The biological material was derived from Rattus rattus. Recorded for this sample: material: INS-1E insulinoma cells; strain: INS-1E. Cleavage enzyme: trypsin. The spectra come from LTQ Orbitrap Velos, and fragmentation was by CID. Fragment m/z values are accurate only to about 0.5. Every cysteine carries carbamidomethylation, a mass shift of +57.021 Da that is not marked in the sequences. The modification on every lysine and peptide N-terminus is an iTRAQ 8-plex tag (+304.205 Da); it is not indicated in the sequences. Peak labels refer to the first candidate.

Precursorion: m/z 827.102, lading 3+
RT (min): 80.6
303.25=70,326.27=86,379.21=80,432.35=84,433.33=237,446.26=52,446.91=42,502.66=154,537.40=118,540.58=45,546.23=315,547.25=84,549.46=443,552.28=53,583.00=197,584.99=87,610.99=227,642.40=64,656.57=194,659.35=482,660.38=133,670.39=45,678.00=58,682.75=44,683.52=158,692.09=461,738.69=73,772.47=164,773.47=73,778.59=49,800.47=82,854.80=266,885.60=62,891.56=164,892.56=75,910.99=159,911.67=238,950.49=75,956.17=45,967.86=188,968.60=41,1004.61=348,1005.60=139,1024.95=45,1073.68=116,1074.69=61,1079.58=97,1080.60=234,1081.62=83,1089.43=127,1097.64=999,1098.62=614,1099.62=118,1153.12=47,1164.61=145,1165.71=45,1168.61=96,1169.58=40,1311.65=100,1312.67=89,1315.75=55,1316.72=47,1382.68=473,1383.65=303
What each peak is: y9 = 1097.64 | y9 isotope = 1098.62 | y5 = 659.35 | b10 = 1382.68 | b10 2+ = 692.09 | y9 2+ = 549.46 | b7 = 1004.61 | y4 = 546.23 | b10 isotope = 1383.65 | b13 2+ = 854.80 | b1 = 433.33 | b8 2+ = 583.00 | b9 2+ = 656.57 | b15 2+ = 967.86 | y6 = 772.47 | b6 = 891.56 | b14 2+ = 910.99 | b8 = 1164.61 | b7 isotope = 1005.60 | y5 isotope = 660.38 | b17 2+ = 1089.43 | b9 = 1311.65 | y9-H2O = 1079.58 | y10 = 1168.61 | b9 isotope = 1312.67 | y10 2+ = 584.99 | y4 isotope = 547.25 | y3 = 432.35 | b6 isotope = 892.56 | y12 2+ = 738.69 | y6 isotope = 773.47 | y2 = 303.25 | y5-NH3 = 642.40 | y7 = 885.60 | y11 = 1315.75 | b6 2+ = 446.26 | b5 = 778.59 | y11 isotope = 1316.72 | b18 2+ = 1153.12 | b8 isotope = 1165.71 | y10 isotope = 1169.58
Match: QSSGNLLCFAPDLIINEQR [0.99]
Formula: C100[13C]7H175N30[15N]O34S; Share of listed intensity explained: 78%; Backbone bonds with an ion: 14 of 18; From protein: Glucocorticoid receptor (Nr3c1, P06536); Neutral mass: 2478.284 Da